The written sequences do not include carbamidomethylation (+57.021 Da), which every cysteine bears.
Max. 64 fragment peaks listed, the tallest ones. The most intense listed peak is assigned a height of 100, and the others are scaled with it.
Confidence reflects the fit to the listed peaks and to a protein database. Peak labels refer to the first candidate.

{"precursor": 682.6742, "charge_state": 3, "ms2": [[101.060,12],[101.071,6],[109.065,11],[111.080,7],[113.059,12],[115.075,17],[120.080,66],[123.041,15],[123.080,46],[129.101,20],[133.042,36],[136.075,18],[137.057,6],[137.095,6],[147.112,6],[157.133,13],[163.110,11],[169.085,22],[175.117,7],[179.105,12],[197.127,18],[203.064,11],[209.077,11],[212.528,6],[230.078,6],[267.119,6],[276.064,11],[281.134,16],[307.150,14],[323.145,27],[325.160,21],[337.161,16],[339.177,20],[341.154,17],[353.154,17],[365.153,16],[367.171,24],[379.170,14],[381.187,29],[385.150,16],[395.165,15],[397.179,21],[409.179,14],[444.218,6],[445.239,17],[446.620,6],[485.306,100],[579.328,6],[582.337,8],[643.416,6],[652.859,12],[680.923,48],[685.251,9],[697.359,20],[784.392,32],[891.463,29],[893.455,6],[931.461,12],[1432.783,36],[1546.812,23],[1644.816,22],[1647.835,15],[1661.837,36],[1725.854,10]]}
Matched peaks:
ion	m/z
imm Q	101.071
imm F	120.080
imm C(cam)	133.042
y1	175.117
a2	197.127
b3	385.150
y10^2+	579.328
y5	643.416
y11^2+	652.859
b6	685.251
y13	1432.783
y14	1546.812
y15-NH3	1644.816
y15	1661.837
Likeliest peptide: [Gln->pyro-Glu]-QLCDNAGFDATNILNKLR [strong, 90%]
Calculated monoisotopic mass: 2045.0000 Da
Precursor mass error: +0.4 ppm
Matched intensity: 26%
Backbone bonds with an ion: 8 of 17
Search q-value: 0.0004
Precursor neutral mass: 2045.001 Da
Residues the ladder does not order: Q1-C3, D9-I13, L14-L17

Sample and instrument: The study's record names Homo sapiens and Mus musculus. Sample conditions: method: HCD, Orbitrap MS/MS peak list (MaxQuant). Digest: trypsin. Fragment peaks have been charge-reduced to 1+ wherever their charge could be determined.